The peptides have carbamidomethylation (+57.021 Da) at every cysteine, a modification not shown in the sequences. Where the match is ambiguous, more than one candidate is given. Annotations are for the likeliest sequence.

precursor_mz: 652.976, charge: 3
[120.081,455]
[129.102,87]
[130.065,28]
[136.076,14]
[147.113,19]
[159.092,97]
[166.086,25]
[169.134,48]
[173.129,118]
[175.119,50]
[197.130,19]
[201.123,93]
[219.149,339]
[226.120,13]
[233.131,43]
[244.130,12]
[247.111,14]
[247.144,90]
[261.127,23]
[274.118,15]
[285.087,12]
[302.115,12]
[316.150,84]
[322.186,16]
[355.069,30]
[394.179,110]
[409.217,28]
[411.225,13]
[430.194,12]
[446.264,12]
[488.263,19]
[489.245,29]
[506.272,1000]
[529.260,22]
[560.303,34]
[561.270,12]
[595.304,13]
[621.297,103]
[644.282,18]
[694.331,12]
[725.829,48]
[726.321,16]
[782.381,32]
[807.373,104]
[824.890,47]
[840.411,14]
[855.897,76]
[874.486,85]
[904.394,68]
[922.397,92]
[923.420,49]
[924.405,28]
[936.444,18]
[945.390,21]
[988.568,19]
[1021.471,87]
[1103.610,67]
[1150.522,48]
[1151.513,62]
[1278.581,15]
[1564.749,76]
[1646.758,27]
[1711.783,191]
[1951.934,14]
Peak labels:
mz,ion
175.119,y1 +R
322.186,y2 +F
409.217,y3 +S
506.272,y4 +P
621.297,y5 +D
807.373,y6 +W
922.397,y7 +D
1021.471,y8 +V
725.829,y12^2
782.381,y13^2 +L
855.897,y14^2 +M(ox)
247.144,b2 +FV
394.179,b3 +M(ox)
936.444,b8
1150.522,b10 +VD
726.321,b12^2 +WD
488.263,y4-H2O
904.394,y7-H2O
489.245,b4-H2O
219.149,a2
233.131,M(ox)L-CO internal
244.130,DK internal
247.111,VM(ox) internal
261.127,M(ox)L internal
274.118,DW-CO internal
302.115,DW internal
430.194,GDKE internal
120.081,Imm-F
159.092,Imm-W
Proposed sequence: FVM(ox)LGDKEVDWDPSFR (0.99)
Modifications: oxidation on M3; Elemental formula: C89H129N21O27S; Bond coverage: 11 of 15; Measured neutral mass: 1955.906 Da

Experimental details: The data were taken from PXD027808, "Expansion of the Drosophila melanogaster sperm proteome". The biological material was derived from Drosophila melanogaster. Experimental condition: strain: w1118; material: sperm from seminal vesicles; time: 7 days old; medium: cornmeal medium. Digestion was done with trypsin. Measurements were performed with Q Exactive as the instrument.